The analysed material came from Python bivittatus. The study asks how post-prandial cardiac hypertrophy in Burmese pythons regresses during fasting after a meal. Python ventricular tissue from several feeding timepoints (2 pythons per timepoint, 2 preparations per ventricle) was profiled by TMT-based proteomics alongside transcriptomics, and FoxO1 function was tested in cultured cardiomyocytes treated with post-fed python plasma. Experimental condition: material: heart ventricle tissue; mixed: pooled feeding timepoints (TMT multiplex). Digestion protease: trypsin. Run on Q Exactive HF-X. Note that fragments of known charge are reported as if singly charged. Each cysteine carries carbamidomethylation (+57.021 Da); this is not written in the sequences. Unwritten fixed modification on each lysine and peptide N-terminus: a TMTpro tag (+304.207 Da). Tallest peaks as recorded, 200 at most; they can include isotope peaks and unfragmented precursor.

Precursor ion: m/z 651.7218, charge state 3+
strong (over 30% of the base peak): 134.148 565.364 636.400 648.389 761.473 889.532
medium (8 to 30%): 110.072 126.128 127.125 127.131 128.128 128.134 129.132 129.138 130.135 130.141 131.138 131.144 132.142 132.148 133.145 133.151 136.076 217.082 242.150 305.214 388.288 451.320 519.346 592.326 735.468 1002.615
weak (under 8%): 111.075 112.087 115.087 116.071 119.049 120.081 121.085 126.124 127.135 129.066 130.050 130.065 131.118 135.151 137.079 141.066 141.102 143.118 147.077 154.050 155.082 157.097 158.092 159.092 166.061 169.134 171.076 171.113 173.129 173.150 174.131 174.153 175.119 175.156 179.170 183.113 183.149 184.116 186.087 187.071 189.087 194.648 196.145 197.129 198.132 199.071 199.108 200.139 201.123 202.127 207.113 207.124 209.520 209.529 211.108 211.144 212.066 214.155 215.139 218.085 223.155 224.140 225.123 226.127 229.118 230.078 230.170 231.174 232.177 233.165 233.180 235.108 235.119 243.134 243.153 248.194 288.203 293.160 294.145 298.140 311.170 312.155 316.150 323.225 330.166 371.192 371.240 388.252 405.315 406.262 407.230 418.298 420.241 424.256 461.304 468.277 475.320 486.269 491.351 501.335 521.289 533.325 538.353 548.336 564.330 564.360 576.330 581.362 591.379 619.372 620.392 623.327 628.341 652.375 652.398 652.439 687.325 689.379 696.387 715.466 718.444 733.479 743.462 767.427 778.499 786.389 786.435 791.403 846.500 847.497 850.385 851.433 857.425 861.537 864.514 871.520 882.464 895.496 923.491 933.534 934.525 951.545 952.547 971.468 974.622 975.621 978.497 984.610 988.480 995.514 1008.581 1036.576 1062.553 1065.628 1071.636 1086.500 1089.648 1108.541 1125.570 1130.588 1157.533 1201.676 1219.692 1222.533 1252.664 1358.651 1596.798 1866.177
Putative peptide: TIELQISEVANK (confidence 99%)
Error: -0.2 ppm
Cleavages seen: 11 of 11
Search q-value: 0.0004
Precursor neutral mass: 1952.144 Da
Matched peaks:
mz,ion
126.124,reporter ion
126.128,reporter ion
127.125,reporter ion
127.131,reporter ion
127.135,reporter ion
128.128,reporter ion
128.134,reporter ion
129.132,reporter ion
129.138,reporter ion
130.135,reporter ion
130.141,reporter ion
131.138,reporter ion
131.144,reporter ion
132.142,reporter ion
132.148,reporter ion
133.145,reporter ion
133.151,reporter ion
134.148,reporter ion
135.151,reporter ion
143.118,internal VA-28
158.092,internal AN-28
171.113,internal VA
173.129,internal IS-28
174.131,internal IS-28 M+1
183.113,internal IS-18
184.116,internal IS-18 M+1
186.087,internal AN
189.087,internal SE-28
199.071,internal SE-18
201.123,internal IS
202.127,internal IS M+1
211.108,internal EV-18
214.155,internal LQ-28
215.139,internal IE-28
217.082,internal SE
218.085,internal SE M+1
225.123,internal IE-18
226.127,internal IE-18 M+1
229.118,internal EV
242.150,internal LQ
243.134,internal IE
243.153,internal LQ M+1
298.140,internal SEV-18
305.214,intact tag
312.155,internal ISE-18
316.150,internal SEV
330.166,internal ISE
371.192,internal ELQ
406.262,b1
451.320,y1
491.351,a2
501.335,b2-18
519.346,b2
548.336,y2-17
565.364,y2
619.372,y3-17
620.392,a3
636.400,y3
648.389,b3
718.444,y4-17
733.479,a4
735.468,y4
743.462,b4-18
761.473,b4
846.500,y5-18
861.537,a5
864.514,y5
871.520,b5-18
889.532,b5
933.534,y6-18
934.525,y6-17
951.545,y6
974.622,a6
975.621,a6 M+1
984.610,b6-18
1002.615,b6
1071.636,b7-18
1089.648,b7